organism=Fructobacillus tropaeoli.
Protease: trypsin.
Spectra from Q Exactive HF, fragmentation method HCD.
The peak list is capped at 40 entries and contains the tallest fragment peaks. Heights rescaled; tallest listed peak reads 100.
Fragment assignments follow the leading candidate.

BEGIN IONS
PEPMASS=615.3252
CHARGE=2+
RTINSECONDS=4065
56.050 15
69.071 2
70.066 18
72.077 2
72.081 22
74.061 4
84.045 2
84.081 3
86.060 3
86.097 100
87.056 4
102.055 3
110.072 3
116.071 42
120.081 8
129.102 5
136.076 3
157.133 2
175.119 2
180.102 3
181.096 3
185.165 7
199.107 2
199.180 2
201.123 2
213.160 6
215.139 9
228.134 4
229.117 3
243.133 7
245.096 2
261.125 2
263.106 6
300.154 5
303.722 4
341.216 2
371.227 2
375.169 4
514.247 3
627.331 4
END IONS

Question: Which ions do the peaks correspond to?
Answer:
| m/z | ion |
|---|---|
| 70.07 | imm(P) |
| 72.08 | imm(V) |
| 84.05 | imm(E-H2O) |
| 86.10 | imm(L/I) |
| 87.06 | imm(N) |
| 102.06 | imm(E) |
| 116.07 | y1 |
| 199.11 | y2-CH4SO |
| 201.12 | internal DL-CO |
| 215.14 | a2 |
| 228.13 | internal IN |
| 229.12 | internal DL |
| 243.13 | b2 |
| 245.10 | y2-H2O |
| 261.13 | internal LM[Oxidation] |
| 263.11 | y2 |
| 300.15 | b3 |
| 341.22 | internal LIN |
| 375.17 | internal NLM[Oxidation] |
| 514.25 | b5 |
| 627.33 | b6 |

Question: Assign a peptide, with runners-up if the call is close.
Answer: IEGVDLINLM[Oxidation]P
Chance of being right: 0.99

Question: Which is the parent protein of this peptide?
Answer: UDP-N-acetylglucosamine 1-carboxyvinyltransferase (murA, A0A3F3H0B8), residues 418 to 428.